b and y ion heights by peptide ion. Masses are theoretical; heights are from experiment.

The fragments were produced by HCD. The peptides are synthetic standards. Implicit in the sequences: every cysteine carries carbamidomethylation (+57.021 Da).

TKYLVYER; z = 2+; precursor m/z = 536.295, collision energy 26
175.119	48	y1
230.150	460	b2
304.162	18	y2
393.213	175	b3
421.724	6	y6^2+
467.225	139	y3
485.771	130	y7^2+
506.297	59	b4
566.293	225	y4
605.366	32	b5
679.377	362	y5
768.429	5	b6
842.441	999	y6
897.472	6	b7
970.536	4	y7

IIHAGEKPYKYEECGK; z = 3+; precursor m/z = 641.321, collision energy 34
147.113	481	y1
204.134	455	y2
364.165	473	y3
364.234	601	b3
457.208	167	y7^2+
493.208	348	y4
587.266	291	y9^2+
622.250	275	y5
651.313	140	y10^2+
744.345	364	y12^2+
779.864	999	y13^2+
785.313	866	y6
848.393	477	y14^2+
913.408	407	y7
1076.472	163	y8
1173.525	670	y9

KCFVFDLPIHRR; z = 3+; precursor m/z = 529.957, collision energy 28
175.119	110	y1
234.643	9	y3^2+
289.133	58	b2
339.712	36	y5^2+
396.254	999	y6^2+
436.201	11	b3
468.279	22	y3
527.301	69	y8^2+
535.270	12	b4
576.835	98	y9^2+
650.370	349	y10^2+
707.377	15	b11^2+
730.385	596	y11^2+
797.365	166	b6
910.449	12	b7

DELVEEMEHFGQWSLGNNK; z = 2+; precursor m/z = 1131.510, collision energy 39
147.113	85	y1
245.077	999	b2
261.156	137	y2
358.161	548	b3
375.199	77	y3
432.220	208	y4
457.229	118	b4
545.304	94	y5
586.272	59	b5
632.336	102	y6
715.314	63	b6
818.416	49	y7
846.355	28	b7
1003.496	61	y9
1112.456	39	b9
1150.564	45	y10
1287.623	32	y11

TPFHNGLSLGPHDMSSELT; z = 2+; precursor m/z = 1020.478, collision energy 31
199.108	135	b2
346.176	123	b3
483.235	276	b4
597.278	128	b5
629.820	188	b12^2+
654.299	74	b6
687.333	964	b13^2+
752.854	240	b14^2+
767.383	197	b7
796.370	411	b15^2+
839.886	149	b16^2+
847.894	82	y16^2+
854.416	89	b8
904.407	999	b17^2+
919.383	120	y8
921.428	96	y17^2+
960.949	503	b18^2+
967.500	129	b9
969.954	96	y18^2+
1016.435	119	y9
1024.521	221	b10
1073.457	246	y10
1186.541	79	y11
1258.633	97	b12
1273.573	139	y12
1373.660	95	b13
1443.678	80	y14
1557.721	181	y15
1694.780	96	y16

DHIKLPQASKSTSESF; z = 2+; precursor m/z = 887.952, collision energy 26
166.086	23	y1
253.093	536	b2
253.118	41	y2
366.177	583	b3
382.161	17	y3
469.193	21	y4
494.272	280	b4
559.819	20	b10^2+
570.241	27	y5
603.336	31	b11^2+
607.356	892	b5
653.859	65	b12^2+
657.273	58	y6
697.375	71	b13^2+
704.409	41	b6
705.367	23	y13^2+
761.897	544	b14^2+
761.909	544	y14^2+
785.368	84	y7
805.413	332	b15^2+
830.439	432	y15^2+
832.468	59	b7
872.400	110	y8
903.505	88	b8
943.437	74	y9
990.537	57	b9
1071.495	26	y10
1118.632	80	b10
1168.548	999	y11
1205.664	24	b11
1281.632	242	y12
1306.711	16	b12
1409.727	214	y13
1522.786	49	b14
1522.811	49	y14

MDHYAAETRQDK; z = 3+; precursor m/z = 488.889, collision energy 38
147.113	999	y1
262.140	99	y2
324.177	195	y5^2+
384.134	500	b3
459.736	135	y8^2+
541.267	161	y9^2+
647.347	389	y5
847.427	438	y7
918.464	441	y8
1081.527	187	y9

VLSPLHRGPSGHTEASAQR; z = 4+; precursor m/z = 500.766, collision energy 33
175.119	105	y1
213.160	253	b2
300.192	41	b3
374.215	40	y3
450.220	69	y8^2+
461.247	149	y4
497.578	55	y14^3+
532.284	297	y5
535.273	110	y15^3+
567.624	692	y16^3+
570.773	31	y11^2+
596.635	999	y17^3+
599.284	64	y12^2+
609.315	28	b18^3+
634.329	103	y18^3+
661.326	315	y6
677.335	94	y13^2+
745.864	301	y14^2+
762.374	364	y7
802.406	222	y15^2+
850.932	152	y16^2+
899.433	29	y8
1197.561	21	y12

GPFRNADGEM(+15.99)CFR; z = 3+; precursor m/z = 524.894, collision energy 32
155.081	344	b2
175.119	504	y1
315.130	203	y4^2+
322.187	414	y2
379.683	136	b7^2+
472.715	82	b9^2+
482.218	999	y3
572.294	193	b5
629.253	860	y4
636.266	109	y10^2+
643.331	149	b6
709.801	481	y11^2+
758.358	529	b7
815.317	380	y6
930.344	135	y7
944.422	207	b9

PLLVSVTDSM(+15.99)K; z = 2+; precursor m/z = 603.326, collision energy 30
147.113	55	y1
211.144	999	b2
294.148	34	y2
324.228	656	b3
381.180	104	y3
423.297	194	b4
441.715	10	y8^2+
496.207	52	y4
498.258	9	y9^2+
510.329	51	b5
554.800	13	y10^2+
597.255	141	y5
696.323	100	y6
783.355	481	y7
825.472	16	b8
882.424	339	y8
995.508	403	y9
1108.592	82	y10

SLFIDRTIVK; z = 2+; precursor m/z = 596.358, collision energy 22
147.113	553	y1
201.123	262	b2
246.181	519	y2
348.192	250	b3
496.300	999	y8^2+
523.306	71	b9^2+
576.303	450	b5
616.414	762	y5
731.441	232	y6
833.452	68	b7
844.525	377	y7
946.536	735	b8
991.594	429	y8
1045.604	937	b9

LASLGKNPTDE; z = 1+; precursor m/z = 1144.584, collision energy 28
185.128	13	b2
272.160	81	b3
364.135	8	y3
385.245	54	b4
442.266	87	b5
461.188	140	y4
570.361	287	b6
575.231	127	y5
684.404	999	b7
703.326	102	y6
760.347	196	y7
781.457	42	b8
873.431	81	y8
882.504	49	b9
960.463	127	y9
997.531	206	b10
1031.500	20	y10

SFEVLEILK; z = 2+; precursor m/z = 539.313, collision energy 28
147.113	139	y1
235.108	431	b2
260.197	90	y2
308.207	31	y5^2+
364.150	224	b3
373.281	60	y3
495.797	81	y8^2+
502.324	110	y4
615.408	253	y5
714.476	412	y6
843.519	999	y7

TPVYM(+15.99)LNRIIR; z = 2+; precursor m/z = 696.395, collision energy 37
175.119	999	y1
199.108	470	b2
288.203	94	y2
298.176	403	b3
392.761	81	y6^2+
401.287	107	y3
461.239	94	b4
496.255	23	b8^2+
557.388	22	y4
645.871	43	y10^2+
671.431	46	y5
784.515	83	y6
991.503	25	b8